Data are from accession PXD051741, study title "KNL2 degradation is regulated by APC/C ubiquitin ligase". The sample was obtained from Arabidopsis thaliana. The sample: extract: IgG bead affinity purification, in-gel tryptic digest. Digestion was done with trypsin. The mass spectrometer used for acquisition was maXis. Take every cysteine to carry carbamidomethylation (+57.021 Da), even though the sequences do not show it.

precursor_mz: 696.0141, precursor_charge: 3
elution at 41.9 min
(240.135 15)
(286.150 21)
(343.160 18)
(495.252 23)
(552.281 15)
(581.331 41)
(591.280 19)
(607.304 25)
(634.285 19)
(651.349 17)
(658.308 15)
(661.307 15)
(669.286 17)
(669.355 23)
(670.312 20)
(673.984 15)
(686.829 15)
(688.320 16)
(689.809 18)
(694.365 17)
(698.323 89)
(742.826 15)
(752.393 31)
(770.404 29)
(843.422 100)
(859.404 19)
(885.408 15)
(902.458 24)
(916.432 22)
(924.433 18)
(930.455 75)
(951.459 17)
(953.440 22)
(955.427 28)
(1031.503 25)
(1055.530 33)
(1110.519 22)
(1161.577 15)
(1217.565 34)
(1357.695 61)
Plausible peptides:
#1 EKPQSVTVGETSFDSFTVK: 90%
Modifications: none; Molecular formula: C92H144N22O33; Calculated mass: 2085.0266 Da; Error: -2.9 ppm
Peak identities: 581.331 = y5, 843.422 = y7, 930.455 = y8, 1031.503 = y9, 1217.565 = y11, 669.355 = b6, 770.404 = b7, 1055.530 = b10, 240.135 = b2-H2O, 552.281 = b5-H2O, 651.349 = b6-H2O, 752.393 = b7-H2O